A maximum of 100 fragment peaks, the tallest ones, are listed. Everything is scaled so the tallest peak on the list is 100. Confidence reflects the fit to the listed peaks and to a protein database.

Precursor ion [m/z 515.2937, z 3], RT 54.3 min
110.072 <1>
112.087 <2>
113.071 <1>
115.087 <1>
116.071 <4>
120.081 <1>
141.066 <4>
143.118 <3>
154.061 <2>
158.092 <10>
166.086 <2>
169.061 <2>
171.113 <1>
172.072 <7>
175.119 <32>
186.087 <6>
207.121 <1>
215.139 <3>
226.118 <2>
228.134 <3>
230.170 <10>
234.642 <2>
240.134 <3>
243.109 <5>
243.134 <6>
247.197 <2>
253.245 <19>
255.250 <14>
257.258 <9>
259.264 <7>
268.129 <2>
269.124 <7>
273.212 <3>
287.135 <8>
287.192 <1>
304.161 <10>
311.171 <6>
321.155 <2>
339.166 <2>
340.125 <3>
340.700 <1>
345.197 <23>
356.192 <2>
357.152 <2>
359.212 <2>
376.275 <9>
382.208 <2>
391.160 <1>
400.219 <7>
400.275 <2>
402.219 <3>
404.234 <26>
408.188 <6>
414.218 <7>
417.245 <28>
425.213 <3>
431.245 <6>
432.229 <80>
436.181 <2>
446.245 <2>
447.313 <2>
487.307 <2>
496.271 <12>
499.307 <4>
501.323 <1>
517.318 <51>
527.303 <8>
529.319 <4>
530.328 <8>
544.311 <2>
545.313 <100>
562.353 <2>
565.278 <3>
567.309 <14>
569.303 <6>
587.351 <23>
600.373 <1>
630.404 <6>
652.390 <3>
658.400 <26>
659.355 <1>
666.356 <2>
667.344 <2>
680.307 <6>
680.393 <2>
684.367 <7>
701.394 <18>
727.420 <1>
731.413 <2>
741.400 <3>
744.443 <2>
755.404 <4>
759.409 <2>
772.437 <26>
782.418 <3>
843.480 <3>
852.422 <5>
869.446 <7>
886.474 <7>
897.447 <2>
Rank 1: [TMT6plex]-DSLINANGLIER, probability 0.50; [TMT6plex]-DSLINANGIIER, probability 0.50
The I/L forms fit the peaks equally well.
Marked peaks, assuming the first:
- 175.12: y(1)
- 304.16: y(2)
- 417.25: y(3)
- 530.33: y(4)
- 587.35: y(5)
- 701.39: y(6)
- 886.47: y(8)
- 345.20: b(1)
- 432.23: b(2)
- 545.31: b(3)
- 658.40: b(4)
- 772.44: b(5)
- 843.48: b(6)
- 158.09: y(1)-NH3
- 287.14: y(2)-NH3
- 400.22: y(3)-NH3
- 684.37: y(6)-NH3
- 869.45: y(8)-NH3
- 414.22: b(2)-H2O
- 527.30: b(3)-H2O
- 404.23: a(2)
- 517.32: a(3)
- 630.40: a(4)
- 744.44: a(5)
- 143.12: GL-CO internal
- 171.11: GL internal
- 172.07: NG internal
- 186.09: NA internal
- 215.14: IE-CO internal
- 228.13: IN internal
- 243.11: ANG internal
- 243.13: IE internal
- 356.19: ANGL internal
- 357.15: NANG internal
- 112.09: R-NH3 immonium
- 230.17: cleaved tag

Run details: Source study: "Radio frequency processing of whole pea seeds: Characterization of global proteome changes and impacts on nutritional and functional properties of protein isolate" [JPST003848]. In terms of species, the sample is from Lathyrus oleraceus subsp. oleraceus. Experimental condition: material: seed protein isolate. Digest: trypsin. The mass spectrometer was Q Exactive.